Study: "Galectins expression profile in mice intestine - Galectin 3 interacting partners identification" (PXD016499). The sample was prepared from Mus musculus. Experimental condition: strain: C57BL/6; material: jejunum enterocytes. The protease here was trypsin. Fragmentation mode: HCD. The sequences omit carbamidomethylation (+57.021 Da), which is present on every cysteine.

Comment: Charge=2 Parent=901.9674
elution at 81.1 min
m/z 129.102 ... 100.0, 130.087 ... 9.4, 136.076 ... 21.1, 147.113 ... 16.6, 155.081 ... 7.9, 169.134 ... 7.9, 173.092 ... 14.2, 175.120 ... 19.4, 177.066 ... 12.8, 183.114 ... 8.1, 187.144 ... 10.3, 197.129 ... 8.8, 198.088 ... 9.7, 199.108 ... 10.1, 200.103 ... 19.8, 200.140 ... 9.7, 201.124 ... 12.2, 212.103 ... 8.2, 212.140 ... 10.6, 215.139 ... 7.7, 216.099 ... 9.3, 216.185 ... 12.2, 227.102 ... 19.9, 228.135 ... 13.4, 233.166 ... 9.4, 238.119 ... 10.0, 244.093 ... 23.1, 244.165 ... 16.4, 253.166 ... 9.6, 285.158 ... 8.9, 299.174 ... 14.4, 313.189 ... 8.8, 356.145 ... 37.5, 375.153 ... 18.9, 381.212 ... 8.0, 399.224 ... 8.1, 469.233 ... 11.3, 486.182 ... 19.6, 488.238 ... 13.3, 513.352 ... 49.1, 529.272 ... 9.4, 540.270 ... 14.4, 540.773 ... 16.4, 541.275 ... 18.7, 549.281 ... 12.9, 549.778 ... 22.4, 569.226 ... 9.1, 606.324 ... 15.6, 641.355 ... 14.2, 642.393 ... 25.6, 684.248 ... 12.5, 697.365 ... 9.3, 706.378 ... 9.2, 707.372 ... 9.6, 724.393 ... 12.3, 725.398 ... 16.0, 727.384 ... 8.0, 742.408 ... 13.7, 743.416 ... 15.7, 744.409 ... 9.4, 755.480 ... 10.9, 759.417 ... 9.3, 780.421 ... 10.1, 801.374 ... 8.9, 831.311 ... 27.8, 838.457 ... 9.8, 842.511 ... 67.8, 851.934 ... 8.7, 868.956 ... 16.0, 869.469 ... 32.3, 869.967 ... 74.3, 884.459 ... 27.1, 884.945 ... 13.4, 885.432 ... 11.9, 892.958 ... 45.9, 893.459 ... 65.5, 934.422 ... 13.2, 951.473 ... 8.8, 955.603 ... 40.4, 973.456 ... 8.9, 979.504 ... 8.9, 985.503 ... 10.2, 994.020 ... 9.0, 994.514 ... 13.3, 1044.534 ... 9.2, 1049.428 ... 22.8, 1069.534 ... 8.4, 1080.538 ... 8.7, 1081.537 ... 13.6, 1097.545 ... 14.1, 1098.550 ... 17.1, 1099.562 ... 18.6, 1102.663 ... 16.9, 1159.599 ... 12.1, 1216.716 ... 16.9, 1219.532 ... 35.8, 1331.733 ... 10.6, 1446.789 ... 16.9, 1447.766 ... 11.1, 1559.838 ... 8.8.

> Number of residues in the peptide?
Residue count: 15.

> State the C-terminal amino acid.
Residue: lysine (K).

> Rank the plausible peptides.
{"QDLDDNFISLEPLRK": "99%"}

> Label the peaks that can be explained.
y1-H2O+	129.102
y1-NH3+	130.087
y1+	147.113
a2+	216.099
b2+	244.093
y4+	513.352
b5-H2O+	569.226
y5+	642.393
b6-NH3+	684.248
y6+	755.480
y13++	780.421
b7-NH3+	831.311
y7+	842.511
precursor-H2O++	892.958
precursor-NH3++	893.459
y8+	955.603
y9+	1102.663
y10+	1216.716
y11+	1331.733
y13+	1559.838

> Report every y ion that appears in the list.
y1, y4, y5, y6, y7, y8, y9, y10, y11 and y13.